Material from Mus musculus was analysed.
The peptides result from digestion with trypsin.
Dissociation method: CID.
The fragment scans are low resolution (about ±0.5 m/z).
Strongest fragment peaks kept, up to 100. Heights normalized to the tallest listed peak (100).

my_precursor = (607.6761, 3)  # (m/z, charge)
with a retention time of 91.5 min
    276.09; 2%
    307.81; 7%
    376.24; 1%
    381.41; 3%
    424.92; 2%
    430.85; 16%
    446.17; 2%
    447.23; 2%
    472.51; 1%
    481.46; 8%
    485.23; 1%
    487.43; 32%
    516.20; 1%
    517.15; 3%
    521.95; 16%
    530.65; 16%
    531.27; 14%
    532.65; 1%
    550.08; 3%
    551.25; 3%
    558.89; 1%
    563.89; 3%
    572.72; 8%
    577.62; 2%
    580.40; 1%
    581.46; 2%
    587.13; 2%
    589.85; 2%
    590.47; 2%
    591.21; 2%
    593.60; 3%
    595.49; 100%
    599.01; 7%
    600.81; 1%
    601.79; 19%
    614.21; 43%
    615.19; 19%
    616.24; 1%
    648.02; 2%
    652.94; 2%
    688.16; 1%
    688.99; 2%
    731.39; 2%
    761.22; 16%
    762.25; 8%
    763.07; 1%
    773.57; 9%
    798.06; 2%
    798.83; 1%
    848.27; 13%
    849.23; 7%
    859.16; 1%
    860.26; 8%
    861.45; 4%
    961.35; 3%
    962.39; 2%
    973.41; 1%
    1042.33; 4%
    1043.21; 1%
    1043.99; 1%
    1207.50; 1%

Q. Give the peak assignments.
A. 276.09 is y2 | 307.81 is y6^2+ | 430.85 is b6^2+ | 446.17 is y4 | 487.43 is b7^2+ | 517.15 is y5 | 530.65 is y10^2+ or b8^2+ | 601.79 is precursor-H2O^3+ | 614.21 is y6 | 615.19 is y6 13C | 761.22 is y7 or b5 | 773.57 is b13^2+ | 848.27 is y8 | 849.23 is y8 13C | 860.26 is b6 | 861.45 is b6 13C | 961.35 is y9 | 962.39 is y9 13C | 973.41 is b7 | 1207.50 is b9

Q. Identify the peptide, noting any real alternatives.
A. [+229.1629]-ITGEMVLSFPAGITR 0.99